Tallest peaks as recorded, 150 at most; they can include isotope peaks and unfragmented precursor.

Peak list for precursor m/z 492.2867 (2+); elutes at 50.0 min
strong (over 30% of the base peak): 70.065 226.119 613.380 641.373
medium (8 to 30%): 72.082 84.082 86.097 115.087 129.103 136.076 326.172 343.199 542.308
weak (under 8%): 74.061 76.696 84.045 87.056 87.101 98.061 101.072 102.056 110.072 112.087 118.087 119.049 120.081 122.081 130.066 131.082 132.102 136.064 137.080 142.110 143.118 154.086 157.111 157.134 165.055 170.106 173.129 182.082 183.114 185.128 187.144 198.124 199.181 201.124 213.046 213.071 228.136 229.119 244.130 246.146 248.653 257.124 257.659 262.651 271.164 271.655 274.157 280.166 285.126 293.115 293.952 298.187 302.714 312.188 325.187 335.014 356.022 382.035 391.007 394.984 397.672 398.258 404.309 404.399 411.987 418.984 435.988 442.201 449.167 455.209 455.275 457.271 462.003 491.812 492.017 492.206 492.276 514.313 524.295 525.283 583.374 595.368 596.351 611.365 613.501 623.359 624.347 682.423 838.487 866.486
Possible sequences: {"RLQGSVPQV": "fair, 75%", "TRGLNVPQV": "speculative, 20%"}
Measured neutral mass: 982.559 Da
Fragment assignments for the first candidate: 641.37 -> b6; 613.38 -> a6; 70.07 -> imm(P); 226.12 -> internal PQ; 343.20 -> y3; 326.17 -> y3-NH3; 72.08 -> imm(V); 542.31 -> b5; 86.10 -> imm(L/I); 198.12 -> internal PQ-CO; 118.09 -> y1; 228.14 -> y2-H2O; 246.15 -> y2; 524.30 -> b5-H2O; 229.12 -> y2-NH3; 262.65 -> b5-H2O++; 866.49 -> b8; 623.36 -> b6-H2O; 514.31 -> a5; 838.49 -> a8; 84.05 -> imm(Q-NH3); 455.28 -> b4; 244.13 -> internal GSV; 624.35 -> b6-NH3; 271.66 -> b5++; 101.07 -> imm(Q); 325.19 -> y3-H2O; 312.19 -> b6-H2O++; 525.28 -> b5-NH3; 398.26 -> b3; 112.09 -> imm(R-NH3); 87.10 -> imm(L/I) isotope

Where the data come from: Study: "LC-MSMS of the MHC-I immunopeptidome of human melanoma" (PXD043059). The sample is from Homo sapiens. Recorded for this sample: extract: MHC class I immunoprecipitated peptides. Measurement was carried out with no protease digestion. The instrument used was orbitrap.